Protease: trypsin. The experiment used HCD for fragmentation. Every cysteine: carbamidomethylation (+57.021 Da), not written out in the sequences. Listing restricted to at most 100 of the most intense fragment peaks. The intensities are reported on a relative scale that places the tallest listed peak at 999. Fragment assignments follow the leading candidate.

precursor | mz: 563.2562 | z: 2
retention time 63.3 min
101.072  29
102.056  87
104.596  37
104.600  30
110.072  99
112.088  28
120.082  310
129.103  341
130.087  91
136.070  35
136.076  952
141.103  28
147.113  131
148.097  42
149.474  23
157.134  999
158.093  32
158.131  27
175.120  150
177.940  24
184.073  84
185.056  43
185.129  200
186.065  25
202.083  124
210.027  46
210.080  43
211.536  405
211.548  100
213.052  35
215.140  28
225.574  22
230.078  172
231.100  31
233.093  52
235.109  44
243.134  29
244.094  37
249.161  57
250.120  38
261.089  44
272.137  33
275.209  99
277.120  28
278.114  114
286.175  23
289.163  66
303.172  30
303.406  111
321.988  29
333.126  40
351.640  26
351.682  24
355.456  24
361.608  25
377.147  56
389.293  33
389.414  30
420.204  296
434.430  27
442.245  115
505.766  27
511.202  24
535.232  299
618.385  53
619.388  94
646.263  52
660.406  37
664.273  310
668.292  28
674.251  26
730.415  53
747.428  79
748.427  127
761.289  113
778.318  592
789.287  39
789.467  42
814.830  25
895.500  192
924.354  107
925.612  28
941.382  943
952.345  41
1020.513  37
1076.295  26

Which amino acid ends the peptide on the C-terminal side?
The residue is arginine (R).

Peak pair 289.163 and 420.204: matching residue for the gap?
Observed difference: 131.041. Matching residue: methionine (M). Residue mass: 131.040.

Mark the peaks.
175.120 -> y1 +R; 289.163 -> y2 +N; 420.204 -> y3 +M; 535.232 -> y4 +D; 664.273 -> y5 +E; 778.318 -> y6 +N; 941.382 -> y7 +Y; 185.129 -> b2 +AI; 158.093 -> y1-NH3; 272.137 -> y2-NH3; 646.263 -> y5-H2O; 761.289 -> y6-NH3; 924.354 -> y7-NH3; 157.134 -> a2; 244.094 -> int NE; 250.120 -> int YN-CO; 278.114 -> int YN; 102.056 -> immonium E; 112.088 -> immonium R-NH3; 136.076 -> immonium Y

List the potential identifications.
AIYNEDMNR
P(correct): 0.99
Also possible: -

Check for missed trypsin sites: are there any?
There are none.

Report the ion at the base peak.
Ion: a2. m/z: 157.134. Corresponds to the first 2 residues (AI), charge 1+, minus CO.

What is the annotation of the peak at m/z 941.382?
The signal at m/z 941.382 corresponds to y7, namely the last 7 residues (YNEDMNR), charge 1+.